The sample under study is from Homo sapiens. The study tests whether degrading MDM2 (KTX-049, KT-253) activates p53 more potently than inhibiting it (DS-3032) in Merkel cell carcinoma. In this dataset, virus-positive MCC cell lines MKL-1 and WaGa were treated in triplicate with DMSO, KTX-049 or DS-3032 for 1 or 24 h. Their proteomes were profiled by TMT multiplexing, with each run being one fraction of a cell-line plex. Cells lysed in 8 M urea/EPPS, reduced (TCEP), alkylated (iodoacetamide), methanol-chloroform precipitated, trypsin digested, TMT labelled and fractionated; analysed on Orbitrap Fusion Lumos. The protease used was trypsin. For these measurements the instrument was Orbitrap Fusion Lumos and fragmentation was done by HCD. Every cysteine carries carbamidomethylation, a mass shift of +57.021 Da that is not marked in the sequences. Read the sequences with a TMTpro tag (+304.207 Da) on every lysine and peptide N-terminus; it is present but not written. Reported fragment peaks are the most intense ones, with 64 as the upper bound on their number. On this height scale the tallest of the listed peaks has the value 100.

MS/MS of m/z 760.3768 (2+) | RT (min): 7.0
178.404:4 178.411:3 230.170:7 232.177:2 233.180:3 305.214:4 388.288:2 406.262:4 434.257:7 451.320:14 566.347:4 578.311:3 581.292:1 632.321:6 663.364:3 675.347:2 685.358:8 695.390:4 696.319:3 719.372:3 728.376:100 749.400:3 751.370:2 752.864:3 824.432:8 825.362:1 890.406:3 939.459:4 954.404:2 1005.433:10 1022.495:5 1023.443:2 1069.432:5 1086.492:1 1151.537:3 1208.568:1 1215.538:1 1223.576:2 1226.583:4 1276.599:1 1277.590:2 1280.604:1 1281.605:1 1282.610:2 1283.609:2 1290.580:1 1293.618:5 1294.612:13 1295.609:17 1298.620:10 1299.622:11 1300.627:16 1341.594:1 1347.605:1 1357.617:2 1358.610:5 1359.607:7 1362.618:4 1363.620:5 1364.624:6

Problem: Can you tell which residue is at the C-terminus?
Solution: Lysine [K].

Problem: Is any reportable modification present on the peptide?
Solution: Yes, this peptide has oxidation on M2.

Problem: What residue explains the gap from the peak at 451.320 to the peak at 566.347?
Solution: Gap of 115.027 observed, consistent with residue mass 115.027 for aspartate (D).

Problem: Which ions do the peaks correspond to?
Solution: {"451.320": "y1", "566.347": "y2", "695.390": "y3", "824.432": "y4", "939.459": "y5", "1086.492": "y6", "434.257": "b1", "581.292": "b2", "696.319": "b3", "825.362": "b4", "954.404": "b5", "1069.432": "b6", "1022.495": "y6-CH4SO", "632.321": "b3-CH4SO", "890.406": "b5-CH4SO", "1005.433": "b6-CH4SO", "406.262": "a1", "728.376": "p-CH4SO++", "751.370": "p-H2O++", "305.214": "cleaved tag"}

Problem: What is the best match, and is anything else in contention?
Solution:
- EM[Oxidation]DEEDK | firm, 99%

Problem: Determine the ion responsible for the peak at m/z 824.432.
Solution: Assignment for m/z 824.432: y4, i.e. the last 4 residues (EEDK), charge 1+.